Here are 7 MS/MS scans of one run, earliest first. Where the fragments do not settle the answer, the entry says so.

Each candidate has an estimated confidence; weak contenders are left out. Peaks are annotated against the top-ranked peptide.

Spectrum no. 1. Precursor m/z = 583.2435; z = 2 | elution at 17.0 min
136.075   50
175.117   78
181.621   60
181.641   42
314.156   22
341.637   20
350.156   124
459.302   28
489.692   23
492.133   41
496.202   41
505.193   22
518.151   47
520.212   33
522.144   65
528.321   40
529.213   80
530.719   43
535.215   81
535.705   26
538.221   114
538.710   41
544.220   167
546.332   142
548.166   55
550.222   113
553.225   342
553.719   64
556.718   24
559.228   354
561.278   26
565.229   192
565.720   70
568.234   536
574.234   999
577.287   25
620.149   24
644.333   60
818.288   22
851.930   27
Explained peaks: none
Possible sequences: no peptide assigned
Measured neutral mass: 1164.472 Da

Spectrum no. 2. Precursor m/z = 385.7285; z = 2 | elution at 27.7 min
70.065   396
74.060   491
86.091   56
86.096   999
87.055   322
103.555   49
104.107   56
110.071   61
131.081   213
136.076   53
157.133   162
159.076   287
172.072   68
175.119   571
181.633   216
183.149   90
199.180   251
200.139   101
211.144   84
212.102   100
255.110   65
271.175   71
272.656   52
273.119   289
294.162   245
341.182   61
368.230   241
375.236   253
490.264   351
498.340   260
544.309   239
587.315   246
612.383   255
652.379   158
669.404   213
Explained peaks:
ion	m/z
imm(P)	70.065
a1	74.060
imm(L/I)	86.096
imm(N)	87.055
a2	131.081
b2	159.076
internal-GN	172.072
y1	175.119
internal-IP-CO	183.149
internal-IP	211.144
b3-H2O	255.110
y2-NH3	271.175
b3	273.119
y3-NH3	368.230
y4	498.340
y5	612.383
y6-NH3	652.379
y6	669.404
Possible sequences:
1. TGNIPLR (confidence 0.75)
2. anything else (confidence 0.25)
Measured neutral mass: 769.442 Da

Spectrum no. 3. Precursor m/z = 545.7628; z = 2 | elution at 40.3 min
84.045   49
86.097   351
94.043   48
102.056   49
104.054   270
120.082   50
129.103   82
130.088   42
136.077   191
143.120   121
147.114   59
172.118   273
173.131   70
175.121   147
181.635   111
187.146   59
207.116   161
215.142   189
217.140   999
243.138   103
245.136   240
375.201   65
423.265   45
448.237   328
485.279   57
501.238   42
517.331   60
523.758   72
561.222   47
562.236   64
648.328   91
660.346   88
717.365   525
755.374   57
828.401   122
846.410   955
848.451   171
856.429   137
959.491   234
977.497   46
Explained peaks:
ion	m/z
imm(E-H2O)	84.045
imm(L/I)	86.097
imm(E)	102.056
imm(M)	104.054
y1	175.121
internal-LE-CO	215.142
a2	217.140
internal-LE	243.138
b2	245.136
y3	375.201
y6	660.346
y7	717.365
y8-H2O	828.401
y8	846.410
y9	959.491
Possible sequences:
1. MLEGDGLAER (confidence 0.90)
PTMs: none
Calculated monoisotopic mass: 1089.5125 Da
Measured neutral mass: 1089.511 Da

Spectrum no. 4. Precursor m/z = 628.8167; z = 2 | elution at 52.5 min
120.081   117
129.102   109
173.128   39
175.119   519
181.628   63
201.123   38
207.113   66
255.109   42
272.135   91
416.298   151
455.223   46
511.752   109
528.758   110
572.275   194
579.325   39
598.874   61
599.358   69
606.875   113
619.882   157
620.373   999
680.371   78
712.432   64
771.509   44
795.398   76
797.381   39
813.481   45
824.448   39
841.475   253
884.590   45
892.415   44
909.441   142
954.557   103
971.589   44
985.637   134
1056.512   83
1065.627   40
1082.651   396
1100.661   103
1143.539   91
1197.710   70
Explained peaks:
ion	m/z
imm(F)	120.081
a2	173.128
y1	175.119
b2	201.123
y7^2	455.223
y8^2	528.758
y9^2	572.275
y4	579.325
y5	680.371
y6	795.398
y7-NH3	892.415
y7	909.441
y8	1056.512
y9	1143.539
Possible sequences:
1. ISFNDTFKER (confidence 0.99)
PTMs: none
Calculated monoisotopic mass: 1255.6197 Da
Measured neutral mass: 1255.619 Da

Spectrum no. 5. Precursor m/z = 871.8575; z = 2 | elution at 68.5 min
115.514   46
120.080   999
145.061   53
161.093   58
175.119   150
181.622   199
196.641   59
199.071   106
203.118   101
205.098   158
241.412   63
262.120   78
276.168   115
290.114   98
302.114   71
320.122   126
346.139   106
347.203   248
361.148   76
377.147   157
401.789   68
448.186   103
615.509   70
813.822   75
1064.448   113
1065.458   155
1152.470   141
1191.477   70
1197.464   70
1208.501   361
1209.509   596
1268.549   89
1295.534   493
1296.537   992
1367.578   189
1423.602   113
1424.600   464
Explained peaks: none
Possible sequences: no reliable match
Measured neutral mass: 1741.700 Da

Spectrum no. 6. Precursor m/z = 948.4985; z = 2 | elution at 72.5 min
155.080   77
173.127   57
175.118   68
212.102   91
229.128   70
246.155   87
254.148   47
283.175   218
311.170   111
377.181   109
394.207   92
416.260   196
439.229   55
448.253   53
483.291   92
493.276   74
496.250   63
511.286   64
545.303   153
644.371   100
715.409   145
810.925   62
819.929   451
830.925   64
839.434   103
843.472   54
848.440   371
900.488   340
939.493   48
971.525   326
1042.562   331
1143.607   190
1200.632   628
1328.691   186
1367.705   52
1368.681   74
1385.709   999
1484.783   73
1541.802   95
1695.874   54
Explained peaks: none
Possible sequences: unassigned
Measured neutral mass: 1894.982 Da

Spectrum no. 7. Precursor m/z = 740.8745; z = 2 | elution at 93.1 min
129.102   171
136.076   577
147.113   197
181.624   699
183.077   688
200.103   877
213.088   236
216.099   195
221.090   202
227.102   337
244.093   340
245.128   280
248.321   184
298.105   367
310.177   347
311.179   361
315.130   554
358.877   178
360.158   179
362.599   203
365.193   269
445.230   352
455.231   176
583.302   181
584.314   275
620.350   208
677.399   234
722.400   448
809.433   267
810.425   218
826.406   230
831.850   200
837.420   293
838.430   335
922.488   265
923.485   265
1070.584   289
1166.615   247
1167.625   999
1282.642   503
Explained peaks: none
Possible sequences: not identified
Measured neutral mass: 1479.734 Da

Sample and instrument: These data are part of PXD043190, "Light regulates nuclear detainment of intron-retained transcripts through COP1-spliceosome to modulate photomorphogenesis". Sample source (organism): Arabidopsis thaliana. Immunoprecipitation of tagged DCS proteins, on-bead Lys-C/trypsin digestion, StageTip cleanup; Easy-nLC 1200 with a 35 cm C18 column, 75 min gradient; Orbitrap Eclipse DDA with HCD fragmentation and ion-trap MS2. Conditions of this sample: genotype: DCS1 overexpression (YFP tag); treatment: immunoprecipitation bait DCS1 (YFP tag). Proteolytic enzyme: trypsin. The technique used to fragment the peptides was HCD.